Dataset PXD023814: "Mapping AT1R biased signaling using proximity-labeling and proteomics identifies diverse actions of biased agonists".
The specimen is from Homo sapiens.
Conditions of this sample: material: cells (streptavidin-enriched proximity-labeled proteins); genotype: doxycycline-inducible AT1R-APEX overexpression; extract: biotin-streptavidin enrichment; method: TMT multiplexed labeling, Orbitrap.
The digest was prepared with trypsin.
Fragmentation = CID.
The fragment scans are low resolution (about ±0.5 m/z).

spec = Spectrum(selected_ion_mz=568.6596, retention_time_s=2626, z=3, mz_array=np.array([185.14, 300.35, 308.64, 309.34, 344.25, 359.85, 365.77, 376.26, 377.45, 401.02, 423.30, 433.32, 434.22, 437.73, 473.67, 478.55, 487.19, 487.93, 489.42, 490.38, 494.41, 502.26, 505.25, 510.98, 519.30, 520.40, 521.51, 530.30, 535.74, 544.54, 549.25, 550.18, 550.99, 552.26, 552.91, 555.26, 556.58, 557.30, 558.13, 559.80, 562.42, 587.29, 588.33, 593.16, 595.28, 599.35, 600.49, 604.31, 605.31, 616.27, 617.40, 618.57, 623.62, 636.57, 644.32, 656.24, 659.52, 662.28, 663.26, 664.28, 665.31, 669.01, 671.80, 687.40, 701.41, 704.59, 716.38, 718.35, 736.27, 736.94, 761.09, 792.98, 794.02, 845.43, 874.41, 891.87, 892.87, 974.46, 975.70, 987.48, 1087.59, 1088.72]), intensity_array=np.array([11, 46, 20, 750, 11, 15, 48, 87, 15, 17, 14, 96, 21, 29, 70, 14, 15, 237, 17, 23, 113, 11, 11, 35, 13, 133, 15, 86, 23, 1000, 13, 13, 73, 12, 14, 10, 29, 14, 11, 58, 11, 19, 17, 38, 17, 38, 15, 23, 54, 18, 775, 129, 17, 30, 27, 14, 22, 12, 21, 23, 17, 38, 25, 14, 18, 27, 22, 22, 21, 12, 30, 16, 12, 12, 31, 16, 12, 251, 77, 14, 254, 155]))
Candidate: [TMT6plex]-MLLEEEIPSGK[TMT6plex] (very high, 99%)
Monoisotopic mass: 1702.9581 Da
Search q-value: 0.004
Protein match: Abl interactor 1 (ABI1, Q8IZP0)
Residues: 6-16
Taxon: Homo sapiens
Termini: one end was not made by the enzyme
Order not fixed by the main ion series: M1-L3
Fragment assignments:
ion	m/z
y1	376.26
y2	433.32
y3	520.40
y4	617.40
y4^2	309.34
y5^2	365.77
y8^2	559.80
b4	716.38
b6	974.46
b6^2	487.93
b7	1087.59
b7^2	544.54
b9^2	636.57
y4-H2O	599.35
y1 13C	377.45
y2 13C	434.22
y3 13C	521.51
y4-H2O 13C	600.49
y4 13C	618.57
b7 13C	1088.72